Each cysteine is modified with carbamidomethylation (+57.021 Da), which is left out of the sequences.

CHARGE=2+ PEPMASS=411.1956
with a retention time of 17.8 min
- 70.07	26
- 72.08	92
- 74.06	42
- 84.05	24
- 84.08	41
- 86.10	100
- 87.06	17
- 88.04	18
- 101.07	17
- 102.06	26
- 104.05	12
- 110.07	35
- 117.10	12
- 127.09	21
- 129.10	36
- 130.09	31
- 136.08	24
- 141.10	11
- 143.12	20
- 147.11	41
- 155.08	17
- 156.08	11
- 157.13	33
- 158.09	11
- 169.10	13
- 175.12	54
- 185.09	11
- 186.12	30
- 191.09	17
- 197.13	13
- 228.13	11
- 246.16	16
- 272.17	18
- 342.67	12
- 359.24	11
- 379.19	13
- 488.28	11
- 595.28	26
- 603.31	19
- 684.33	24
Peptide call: M(ox)ADELAR
Estimated probability: 0.60
Runners-up: M(ox)ADEIAR [0.35]
Measured neutral mass: 820.377 Da
Peak identities (first sequence): {"175.12": "y1+ +R", "246.16": "y2+ +A", "359.24": "y3+ +L", "488.28": "y4+ +E", "603.31": "y5+ +D", "158.09": "y1-NH3+", "155.08": "b2-CH4SO+", "191.09": "a2+", "379.19": "parent-CH4SO++", "84.05": "imm E-H2O", "86.10": "imm L/I", "88.04": "imm D", "102.06": "imm E", "104.05": "imm M"}

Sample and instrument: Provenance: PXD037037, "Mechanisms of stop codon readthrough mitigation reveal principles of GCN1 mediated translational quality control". The study covers Caenorhabditis elegans and Homo sapiens. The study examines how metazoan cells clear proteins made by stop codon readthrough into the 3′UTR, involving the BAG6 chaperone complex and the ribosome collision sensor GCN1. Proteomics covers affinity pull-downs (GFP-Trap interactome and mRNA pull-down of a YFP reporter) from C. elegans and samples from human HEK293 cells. Proteolysis was carried out with trypsin. These are HCD spectra acquired on Q Exactive HF.